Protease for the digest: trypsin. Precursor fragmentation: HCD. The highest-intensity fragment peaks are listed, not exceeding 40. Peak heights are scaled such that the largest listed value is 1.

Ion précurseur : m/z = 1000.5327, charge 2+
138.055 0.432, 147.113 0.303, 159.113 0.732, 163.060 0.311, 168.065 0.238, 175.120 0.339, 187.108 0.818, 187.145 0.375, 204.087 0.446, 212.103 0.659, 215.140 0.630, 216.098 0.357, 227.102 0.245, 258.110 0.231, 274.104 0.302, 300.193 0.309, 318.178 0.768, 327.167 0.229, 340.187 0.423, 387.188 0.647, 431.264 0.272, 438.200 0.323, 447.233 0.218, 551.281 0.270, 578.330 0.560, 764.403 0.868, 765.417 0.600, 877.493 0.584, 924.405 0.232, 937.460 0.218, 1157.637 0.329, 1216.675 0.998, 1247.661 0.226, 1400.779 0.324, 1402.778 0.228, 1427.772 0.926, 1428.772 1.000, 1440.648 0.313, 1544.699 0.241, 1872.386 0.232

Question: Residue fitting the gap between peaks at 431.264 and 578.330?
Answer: Measured gap 147.066 versus residue mass 147.068: a match to phenylalanine (F).

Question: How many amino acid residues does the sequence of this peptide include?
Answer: 18 residues long.

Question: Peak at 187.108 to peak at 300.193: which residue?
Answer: The two peaks differ by 113.085; this matches leucine or isoleucine (L/I), residue mass 113.084.

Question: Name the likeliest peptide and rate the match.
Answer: SVITGDPNPEIIWFINGK
Assignment confidence: 0.99

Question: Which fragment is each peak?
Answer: {"y1": 147.113, "a2": 159.113, "b2": 187.108, "int IT-CO": 187.145, "int PN": 212.103, "int IT": 215.140, "int PE": 227.102, "int TGD": 274.104, "b3": 300.193, "y3": 318.178, "int PEI": 340.187, "int ITGD": 387.188, "y4": 431.264, "int PNPE": 438.200, "int PNPEI": 551.281, "y5": 578.330, "y6": 764.403, "y7": 877.493, "y10": 1216.675, "y12": 1427.772, "y12 iso1": 1428.772}